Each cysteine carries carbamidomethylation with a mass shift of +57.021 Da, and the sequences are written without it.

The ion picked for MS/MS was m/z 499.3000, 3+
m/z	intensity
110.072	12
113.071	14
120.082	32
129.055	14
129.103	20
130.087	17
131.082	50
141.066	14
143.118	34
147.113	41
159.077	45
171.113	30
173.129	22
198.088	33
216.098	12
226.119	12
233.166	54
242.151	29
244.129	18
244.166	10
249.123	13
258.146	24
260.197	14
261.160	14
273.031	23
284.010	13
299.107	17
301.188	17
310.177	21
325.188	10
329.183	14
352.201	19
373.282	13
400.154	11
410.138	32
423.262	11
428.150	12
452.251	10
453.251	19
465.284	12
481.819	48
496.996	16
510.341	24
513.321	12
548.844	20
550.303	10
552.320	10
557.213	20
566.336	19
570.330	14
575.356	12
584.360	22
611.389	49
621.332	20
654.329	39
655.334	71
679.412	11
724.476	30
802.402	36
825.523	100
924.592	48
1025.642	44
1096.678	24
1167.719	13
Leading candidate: ASGLAATVTITHLLK
Assignment confidence: very strong, 99%
PTMs: none
Calculated monoisotopic mass: 1494.8770 Da
Intensity explained: 58%
Species: Homo sapiens
Observed mass: 1494.878 Da
Residues the ladder does not order: A1-S2
Explained peaks: y7 = 825.523, a2 = 131.082, y5 = 611.389, y8 = 924.592, b2 = 159.077, y9 = 1025.642, y1 = 147.113, int GL-CO = 143.118, b3-H2O = 198.088, y6 = 724.476, int GL = 171.113, int GLA = 242.151, int SGL = 258.146, y10 = 1096.678, y4 = 510.341, y11 2+ = 584.360, y10 2+ = 548.844, y1-H2O = 129.103, int ITH = 352.201, b6-H2O = 453.251, int AAT = 244.129, a4 = 301.188, y1-NH3 = 130.087, b2-H2O = 141.066, b4 = 329.183, y2 = 260.197, y11 = 1167.719, y3 = 373.282, y9 2+ = 513.321, y11-H2O 2+ = 575.356, int AAT-H2O = 226.119, b3 = 216.098, immonium H = 110.072, int ITHL = 465.284

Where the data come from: The sample was taken from Homo sapiens. Fragmentation mode: HCD.